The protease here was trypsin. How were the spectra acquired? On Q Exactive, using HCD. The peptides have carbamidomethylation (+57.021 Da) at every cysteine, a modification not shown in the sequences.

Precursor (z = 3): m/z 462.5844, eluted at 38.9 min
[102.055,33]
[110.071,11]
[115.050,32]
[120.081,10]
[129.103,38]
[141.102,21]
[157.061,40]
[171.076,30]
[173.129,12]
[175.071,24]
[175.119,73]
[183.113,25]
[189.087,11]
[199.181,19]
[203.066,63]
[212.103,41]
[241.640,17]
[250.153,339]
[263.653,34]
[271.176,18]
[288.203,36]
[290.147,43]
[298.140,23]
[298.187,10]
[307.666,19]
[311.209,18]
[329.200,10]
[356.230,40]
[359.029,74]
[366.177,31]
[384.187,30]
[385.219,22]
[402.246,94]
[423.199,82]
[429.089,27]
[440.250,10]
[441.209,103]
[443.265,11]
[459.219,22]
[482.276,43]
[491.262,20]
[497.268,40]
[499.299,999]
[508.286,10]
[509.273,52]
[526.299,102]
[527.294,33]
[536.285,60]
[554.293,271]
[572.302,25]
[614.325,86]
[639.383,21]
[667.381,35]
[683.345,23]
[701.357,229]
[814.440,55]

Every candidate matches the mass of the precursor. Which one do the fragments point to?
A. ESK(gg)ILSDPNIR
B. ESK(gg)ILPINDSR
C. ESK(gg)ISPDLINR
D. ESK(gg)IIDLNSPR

ESK(gg)ILSDPNIR, option A. b and y ions with a match: 11 for A, 5 for B, 5 for C and 5 for D.

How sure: almost certain, 99%
Interpreted peaks:
| m/z | ion |
|---|---|
| 175.119 | y(1) |
| 288.203 | y(2) |
| 402.246 | y(3) |
| 499.299 | y(4) |
| 250.153 | y(4)++ |
| 614.325 | y(5) |
| 307.666 | y(5)++ |
| 701.357 | y(6) |
| 814.440 | y(7) |
| 459.219 | b(3) |
| 572.302 | b(4) |
| 271.176 | y(2)-NH3 |
| 385.219 | y(3)-NH3 |
| 482.276 | y(4)-NH3 |
| 241.640 | y(4)-NH3++ |
| 683.345 | y(6)-H2O |
| 441.209 | b(3)-H2O |
| 554.293 | b(4)-H2O |
| 667.381 | b(5)-H2O |
| 102.055 | a(1) |
| 189.087 | a(2) |
| 175.071 | internal SD-CO |
| 203.066 | internal SD |
| 212.103 | internal PN |
| 356.230 | internal K(gg)I |